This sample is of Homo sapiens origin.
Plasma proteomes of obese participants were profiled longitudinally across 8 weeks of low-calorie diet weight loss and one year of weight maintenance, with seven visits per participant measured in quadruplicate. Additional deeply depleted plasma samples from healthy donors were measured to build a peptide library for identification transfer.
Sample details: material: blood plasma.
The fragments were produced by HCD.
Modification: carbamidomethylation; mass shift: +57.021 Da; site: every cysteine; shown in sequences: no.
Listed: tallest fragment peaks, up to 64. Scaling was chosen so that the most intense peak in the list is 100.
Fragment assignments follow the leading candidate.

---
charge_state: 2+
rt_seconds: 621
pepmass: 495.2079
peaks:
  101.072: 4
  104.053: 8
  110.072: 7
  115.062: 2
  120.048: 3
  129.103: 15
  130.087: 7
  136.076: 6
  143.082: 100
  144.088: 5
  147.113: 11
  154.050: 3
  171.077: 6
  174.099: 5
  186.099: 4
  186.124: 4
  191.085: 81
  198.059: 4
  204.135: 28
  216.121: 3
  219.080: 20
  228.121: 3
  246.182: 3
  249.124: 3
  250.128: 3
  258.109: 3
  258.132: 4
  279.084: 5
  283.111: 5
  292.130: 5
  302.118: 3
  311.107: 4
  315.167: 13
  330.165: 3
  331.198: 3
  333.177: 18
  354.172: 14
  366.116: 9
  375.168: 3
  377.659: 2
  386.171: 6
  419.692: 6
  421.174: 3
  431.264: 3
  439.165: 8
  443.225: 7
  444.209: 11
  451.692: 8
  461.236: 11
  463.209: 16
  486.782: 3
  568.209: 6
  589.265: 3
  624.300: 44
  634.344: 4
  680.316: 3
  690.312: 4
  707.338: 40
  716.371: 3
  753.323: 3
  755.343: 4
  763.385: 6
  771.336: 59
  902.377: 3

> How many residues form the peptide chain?
8 residues.

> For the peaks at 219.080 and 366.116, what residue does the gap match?
Subtraction gives 147.036, which matches the residue mass of methionine (M) with oxidation (147.035).

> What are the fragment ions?
147.113 y(1); 204.135 y(2); 333.177 y(3); 461.236 y(4); 624.300 y(5); 771.336 y(6); 386.171 y(6)^2; 902.377 y(7); 451.692 y(7)^2; 219.080 b(2); 366.116 b(3); 129.103 y(1)-H2O; 130.087 y(1)-NH3; 186.124 y(2)-H2O; 315.167 y(3)-H2O; 443.225 y(4)-H2O; 444.209 y(4)-NH3; 707.338 y(6)-CH4SO; 753.323 y(6)-H2O; 354.172 y(6)-CH4SO^2; 377.659 y(6)-NH3^2; 419.692 y(7)-CH4SO^2; 302.118 b(3)-CH4SO; 191.085 a(2); 463.209 precursor-CH4SO^2; 258.109 int QE; 279.084 int MM(+15.99); 283.111 int M(+15.99)Y-CO; 292.130 int YQ; 311.107 int M(+15.99)Y; 421.174 int YQE; 439.165 int M(+15.99)YQ; 568.209 int M(+15.99)YQE; 101.072 immonium Q; 104.053 immonium M; 136.076 immonium Y

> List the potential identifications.
1. SMM(+15.99)YQEGK, confident

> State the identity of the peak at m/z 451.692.
The ion y(7)^2 accounts for m/z 451.692: the last 7 residues (MMYQEGK), charge 2+.

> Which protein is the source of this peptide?
Antithrombin-III (SERPINC1, P01008), residues 282 to 289.

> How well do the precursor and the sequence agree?
The expected m/z is 495.2070, making the error +1.9 ppm.